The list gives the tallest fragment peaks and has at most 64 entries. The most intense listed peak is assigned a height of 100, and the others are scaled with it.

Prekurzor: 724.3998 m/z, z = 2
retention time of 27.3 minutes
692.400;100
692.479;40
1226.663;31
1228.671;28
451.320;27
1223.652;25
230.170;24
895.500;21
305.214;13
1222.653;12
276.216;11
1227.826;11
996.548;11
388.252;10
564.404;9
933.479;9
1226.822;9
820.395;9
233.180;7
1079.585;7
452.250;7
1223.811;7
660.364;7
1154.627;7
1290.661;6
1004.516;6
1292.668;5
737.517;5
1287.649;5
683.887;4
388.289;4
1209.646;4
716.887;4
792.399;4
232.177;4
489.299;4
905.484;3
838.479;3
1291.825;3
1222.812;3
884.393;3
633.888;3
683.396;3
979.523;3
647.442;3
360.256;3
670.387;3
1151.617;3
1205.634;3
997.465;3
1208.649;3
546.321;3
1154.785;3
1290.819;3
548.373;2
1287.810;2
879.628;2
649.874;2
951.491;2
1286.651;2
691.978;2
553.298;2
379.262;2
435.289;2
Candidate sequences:
#1 [TMTpro]-M[Oxidation]TGNC[Carbamidomethyl]LK[TMTpro]	firm, 99%
PTMs: a TMTpro tag on the N-terminus, oxidation on M1, carbamidomethylation on C5 and a TMTpro tag on K7
Bonds covered: 5 of 6
Protein's organism: Homo sapiens
Precursor neutral mass: 1446.785 Da
Stretches of unproven order: N4-C5
Assigned peaks: 692.400 (parent-CH4SO^2), 451.320 (y1), 895.500 (y5), 305.214 (cleaved tag), 996.548 (y6), 564.404 (y2), 933.479 (b6-CH4SO), 820.395 (b5-CH4SO), 452.250 (b1), 660.364 (b4-CH4SO), 489.299 (b2-CH4SO), 838.479 (y4), 884.393 (b5), 979.523 (y6-NH3), 546.321 (b3-CH4SO), 553.298 (b2)

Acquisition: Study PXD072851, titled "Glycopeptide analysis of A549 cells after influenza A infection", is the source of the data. Conditions of this sample: organism: Homo sapiens; influenza A virus; strain: A549; material: cells; fraction: F13. The protease used was trypsin. Fragmented by HCD.